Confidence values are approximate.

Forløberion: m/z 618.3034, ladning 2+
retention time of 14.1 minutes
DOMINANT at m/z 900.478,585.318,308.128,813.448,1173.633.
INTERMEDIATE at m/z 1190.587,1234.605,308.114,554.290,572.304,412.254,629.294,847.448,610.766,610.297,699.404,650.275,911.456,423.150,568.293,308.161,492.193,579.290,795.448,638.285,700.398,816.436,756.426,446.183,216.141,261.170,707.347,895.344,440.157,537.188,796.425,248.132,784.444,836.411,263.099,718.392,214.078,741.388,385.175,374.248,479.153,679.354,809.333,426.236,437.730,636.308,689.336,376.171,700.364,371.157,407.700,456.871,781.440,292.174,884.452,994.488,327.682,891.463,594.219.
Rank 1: (cam)-DYSNISSPAPK (confidence 55%); or D(cam)YSNISSPAPK (confidence 10%)
The site of the modification is ambiguous.
Neutral mass: 1234.592 Da
Peak labels, assuming the first: 900.478 is y9 | 308.128 is a2 | 813.448 is y8 | 412.254 is y4 | 699.404 is y7 | 650.275 is b5 | 423.150 is b3 | 537.188 is b4 | 796.425 is y8-NH3

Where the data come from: The digest was prepared with trypsin. Data were collected on timsTOF Pro.